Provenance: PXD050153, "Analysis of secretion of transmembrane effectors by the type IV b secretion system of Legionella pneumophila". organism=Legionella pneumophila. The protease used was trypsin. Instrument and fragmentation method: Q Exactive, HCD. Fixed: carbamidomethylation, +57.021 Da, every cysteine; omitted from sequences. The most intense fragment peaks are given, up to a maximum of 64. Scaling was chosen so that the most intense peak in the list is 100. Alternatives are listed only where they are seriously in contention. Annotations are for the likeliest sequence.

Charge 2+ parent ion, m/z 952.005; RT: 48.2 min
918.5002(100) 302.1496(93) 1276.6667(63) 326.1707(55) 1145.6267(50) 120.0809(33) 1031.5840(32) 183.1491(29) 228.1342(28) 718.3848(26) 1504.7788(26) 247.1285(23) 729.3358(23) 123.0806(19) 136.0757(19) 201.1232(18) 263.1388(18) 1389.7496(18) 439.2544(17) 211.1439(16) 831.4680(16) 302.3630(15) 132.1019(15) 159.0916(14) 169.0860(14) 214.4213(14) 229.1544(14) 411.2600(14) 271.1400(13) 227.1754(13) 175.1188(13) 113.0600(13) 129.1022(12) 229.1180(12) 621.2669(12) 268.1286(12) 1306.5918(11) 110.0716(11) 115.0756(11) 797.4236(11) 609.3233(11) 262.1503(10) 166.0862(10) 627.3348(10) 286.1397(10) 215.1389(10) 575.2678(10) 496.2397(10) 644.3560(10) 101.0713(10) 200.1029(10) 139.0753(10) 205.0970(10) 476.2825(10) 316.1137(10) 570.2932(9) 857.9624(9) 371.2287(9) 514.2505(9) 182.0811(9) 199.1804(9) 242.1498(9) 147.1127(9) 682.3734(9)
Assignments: {"175.1188": "y1 +R", "262.1503": "y2 +S", "476.2825": "y4 +TL", "718.3848": "y6 +NQ", "831.4680": "y7 +I", "918.5002": "y8 +S", "1031.5840": "y9 +I", "1145.6267": "y10 +N", "1276.6667": "y11 +M", "1389.7496": "y12 +I", "1504.7788": "y13 +D", "857.9624": "y15 2+ +PI", "286.1397": "b3 +TSP", "514.2505": "b5 +ID", "627.3348": "b6 +I", "268.1286": "b3-H2O", "496.2397": "b5-H2O", "609.3233": "b6-H2O", "326.1707": "int PID", "439.2544": "int PIDI", "570.2932": "int PIDIM", "101.0713": "imm. Q"}
Shortlist:
1. TSPIDIMNISINQTLSR | high, 99%
Modifications: none | Formula: C80H139N23O28S | Calculated mass: 1901.9881 Da | Share of listed intensity explained: 44% | Protein match: Protein-export membrane protein SecF (secF, A0A2S6EXV4) | Organism: Legionella pneumophila | Measured neutral mass: 1901.995 Da | Stretches of unproven order: T1-S2, N12-Q13, T14-L15